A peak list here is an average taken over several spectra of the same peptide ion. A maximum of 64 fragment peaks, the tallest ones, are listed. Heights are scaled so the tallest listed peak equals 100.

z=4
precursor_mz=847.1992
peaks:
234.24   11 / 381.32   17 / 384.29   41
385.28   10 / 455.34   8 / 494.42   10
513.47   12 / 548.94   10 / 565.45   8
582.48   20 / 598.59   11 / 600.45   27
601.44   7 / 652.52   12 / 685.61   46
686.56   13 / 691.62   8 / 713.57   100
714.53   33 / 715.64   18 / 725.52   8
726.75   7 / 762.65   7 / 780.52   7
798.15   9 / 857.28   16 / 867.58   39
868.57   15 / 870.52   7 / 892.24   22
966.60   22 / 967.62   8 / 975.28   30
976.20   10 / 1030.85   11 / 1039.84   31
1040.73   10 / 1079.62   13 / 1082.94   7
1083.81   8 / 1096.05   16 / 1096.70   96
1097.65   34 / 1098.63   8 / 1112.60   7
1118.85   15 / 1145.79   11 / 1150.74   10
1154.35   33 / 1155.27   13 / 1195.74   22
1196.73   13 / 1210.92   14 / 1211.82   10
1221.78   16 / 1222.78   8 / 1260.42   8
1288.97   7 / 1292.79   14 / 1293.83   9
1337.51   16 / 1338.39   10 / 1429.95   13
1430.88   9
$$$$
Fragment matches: 234.24 [y2] | 381.32 [y3] | 494.42 [y4] | 513.47 [b5] | 548.94 [b12(2+)] | 565.45 [y5] | 582.48 [b6-18] | 598.59 [b13(2+)] | 600.45 [b6] | 601.44 [b6 M+1] | 652.52 [y6] | 713.57 [b7] | 714.53 [b7 M+1] | 762.65 [y7-18] | 780.52 [y7] | 867.58 [y8 or b9] | 966.60 [y9] | 967.62 [y9 M+1] | 975.28 [y19(2+)] | 1039.84 [y20(2+)] | 1079.62 [y10 or b12-17] | 1096.05 [y21(2+)] | 1096.70 [b12] | 1097.65 [b12 M+1] | 1118.85 [b23(2+)] | 1150.74 [y11] | 1154.35 [b24(2+)] | 1195.74 [b13] | 1196.73 [b13 M+1] | 1210.92 [b25(2+)] | 1221.78 [y12] | 1222.78 [y12 M+1] | 1288.97 [y26(2+)] | 1292.79 [y13] | 1293.83 [y13 M+1] | 1337.51 [y27(2+)] | 1429.95 [y14] | 1430.88 [y14 M+1]
Interpretation: RGSIVSLPGGGDVLEGSEFVHAAALVSQSALFSK - 99%
Formula: C150H241N41O48
Backbone bonds with an ion: 20 of 33

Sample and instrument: Source organism: Zea mays. Fragmentation was done with HCD. Low-resolution MS/MS; allow 0.5 m/z on fragment masses.